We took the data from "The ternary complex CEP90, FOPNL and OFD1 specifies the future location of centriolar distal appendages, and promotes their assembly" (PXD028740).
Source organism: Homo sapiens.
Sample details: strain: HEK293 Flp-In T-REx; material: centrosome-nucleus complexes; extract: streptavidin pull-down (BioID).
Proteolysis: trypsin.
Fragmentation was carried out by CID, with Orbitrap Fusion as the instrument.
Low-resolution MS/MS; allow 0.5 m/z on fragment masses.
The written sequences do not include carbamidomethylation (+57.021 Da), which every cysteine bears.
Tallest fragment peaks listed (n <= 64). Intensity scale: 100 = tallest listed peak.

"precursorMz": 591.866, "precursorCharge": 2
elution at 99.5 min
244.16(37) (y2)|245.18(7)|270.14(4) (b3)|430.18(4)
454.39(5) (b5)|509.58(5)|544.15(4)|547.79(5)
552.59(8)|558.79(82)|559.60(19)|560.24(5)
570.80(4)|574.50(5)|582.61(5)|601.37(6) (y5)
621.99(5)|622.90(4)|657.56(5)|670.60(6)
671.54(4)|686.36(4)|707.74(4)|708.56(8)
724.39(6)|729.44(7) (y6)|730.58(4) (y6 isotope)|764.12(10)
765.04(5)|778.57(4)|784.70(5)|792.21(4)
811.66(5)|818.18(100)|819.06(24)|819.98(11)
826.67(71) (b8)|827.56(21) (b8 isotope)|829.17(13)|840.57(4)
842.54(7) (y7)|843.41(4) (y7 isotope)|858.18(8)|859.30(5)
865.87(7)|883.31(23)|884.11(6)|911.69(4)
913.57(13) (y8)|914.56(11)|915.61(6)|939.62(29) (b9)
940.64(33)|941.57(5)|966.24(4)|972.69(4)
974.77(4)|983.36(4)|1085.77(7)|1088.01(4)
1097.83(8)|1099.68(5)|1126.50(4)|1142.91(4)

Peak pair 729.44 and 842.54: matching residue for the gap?
Subtraction gives 113.10, which matches the residue mass of leucine or isoleucine (L/I) (113.08).

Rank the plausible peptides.
VGIALKPFLPQ
Certainty: very high, 99%
Other candidates: n/a

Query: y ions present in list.
y2, y5, y6, y7 and y8.

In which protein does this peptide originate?
Stalled ribosome sensor GCN1 (GCN1, Q92616), residues 2337 to 2347.

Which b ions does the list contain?
b3, b5, b8 and b9.

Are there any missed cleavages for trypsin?
No.